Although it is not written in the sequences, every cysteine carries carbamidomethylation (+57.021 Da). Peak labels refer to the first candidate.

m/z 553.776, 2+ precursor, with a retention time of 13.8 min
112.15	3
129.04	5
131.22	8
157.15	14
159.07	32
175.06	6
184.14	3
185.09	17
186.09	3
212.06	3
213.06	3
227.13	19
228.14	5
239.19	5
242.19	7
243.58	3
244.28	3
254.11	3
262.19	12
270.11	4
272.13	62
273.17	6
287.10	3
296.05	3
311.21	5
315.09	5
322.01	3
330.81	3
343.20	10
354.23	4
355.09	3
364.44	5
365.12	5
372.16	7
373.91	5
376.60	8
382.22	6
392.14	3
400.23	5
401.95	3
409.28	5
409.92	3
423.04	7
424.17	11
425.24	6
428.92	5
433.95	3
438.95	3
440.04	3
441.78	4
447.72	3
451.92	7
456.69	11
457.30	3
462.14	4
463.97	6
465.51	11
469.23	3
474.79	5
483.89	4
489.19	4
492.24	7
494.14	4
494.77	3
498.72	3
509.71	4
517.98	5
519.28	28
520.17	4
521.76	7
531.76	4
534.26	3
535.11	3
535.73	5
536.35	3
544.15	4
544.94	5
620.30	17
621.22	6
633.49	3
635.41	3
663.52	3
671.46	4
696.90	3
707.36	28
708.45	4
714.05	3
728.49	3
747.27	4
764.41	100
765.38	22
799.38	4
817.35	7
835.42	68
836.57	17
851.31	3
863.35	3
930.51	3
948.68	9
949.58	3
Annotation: a2 (131.22) | y1-H2O (157.15) | b2 (159.07) | y1 (175.06) | b3-H2O (254.11) | y2 (262.19) | b3 (272.13) | b4 (343.20) | b5-H2O (382.22) | b5 (400.23) | b6-H2O (469.23) | y5 (519.28) | y5+i (520.17) | y6 (620.30) | y6+i (621.22) | y7 (707.36) | y7+i (708.45) | y8 (764.41) | y8+i (765.38) | y9 (835.42) | y9+i (836.57) | y10-H2O (930.51) | y10 (948.68) | y10+i (949.58)
Top hit: SALAGSTGAESR
Chance of being right: 99%
Elemental formula: C43H75N15O19 | Theoretical neutral mass: 1105.5364 Da | Explained intensity: 56% | Backbone bonds with an ion: 8 of 11 | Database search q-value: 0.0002 | Protein match: Shikimate kinase (aroK, A0AAX3WNE1) | Organism: Methylorubrum extorquens | Order not fixed by the main ion series: S1-A2, G8-E10

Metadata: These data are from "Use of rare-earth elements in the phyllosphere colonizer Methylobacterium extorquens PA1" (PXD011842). Sample species: Methylorubrum extorquens PA1. Sample details: strain: PA1; material: bacterial cells. Protease for the digest: trypsin. MS2 spectra: HCD, acquired on Orbitrap Fusion. Expect fragment mass errors of up to 0.5 m/z.